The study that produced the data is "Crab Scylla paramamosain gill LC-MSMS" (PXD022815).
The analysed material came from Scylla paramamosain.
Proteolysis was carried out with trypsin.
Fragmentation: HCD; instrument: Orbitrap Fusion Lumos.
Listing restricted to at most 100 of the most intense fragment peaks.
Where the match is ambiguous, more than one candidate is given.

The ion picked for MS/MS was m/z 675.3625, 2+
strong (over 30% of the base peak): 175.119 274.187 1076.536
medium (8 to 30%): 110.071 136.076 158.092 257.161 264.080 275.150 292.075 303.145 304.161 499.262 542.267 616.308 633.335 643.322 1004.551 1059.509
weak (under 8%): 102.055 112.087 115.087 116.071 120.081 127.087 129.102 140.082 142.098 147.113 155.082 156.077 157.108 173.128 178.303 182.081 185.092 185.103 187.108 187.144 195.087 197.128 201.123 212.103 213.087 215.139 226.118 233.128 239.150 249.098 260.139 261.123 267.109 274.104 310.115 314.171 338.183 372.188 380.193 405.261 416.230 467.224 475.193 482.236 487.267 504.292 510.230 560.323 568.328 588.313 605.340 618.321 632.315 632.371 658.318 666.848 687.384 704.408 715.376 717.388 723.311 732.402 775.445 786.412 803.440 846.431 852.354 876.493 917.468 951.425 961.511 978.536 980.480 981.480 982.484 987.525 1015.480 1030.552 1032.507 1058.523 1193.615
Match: RYLAEVATGDVR
Certainty: 99%
Modifications: none
Precursor error: +0.4 ppm
Observed mass: 1348.710 Da
Residues the ladder does not order: T8-G9
Labelled peaks: {"E immonium": 102.055, "R-17 immonium": 112.087, "Y immonium": 136.076, "y1-18": 157.108, "y1-17": 158.092, "y1": 175.119, "y2-17": 257.161, "internal TGD": 274.104, "y2": 274.187, "b2-17": 303.145, "internal LAE": 314.171, "y3-17": 372.188, "a3": 405.261, "b3-17": 416.230, "b4-17": 487.267, "b4": 504.292, "a5": 605.340, "b5-17": 616.308, "y6": 618.321, "b5": 633.335, "precursor-17^2+": 666.848, "a6": 704.408, "b6-17": 715.376, "y7": 717.388, "b6": 732.402, "a7": 775.445, "b7-17": 786.412, "b7": 803.440, "y8": 846.431, "y9": 917.468, "b9": 961.511, "y10": 1030.552, "b10-18": 1058.523, "b10-17": 1059.509, "b10": 1076.536, "y11": 1193.615}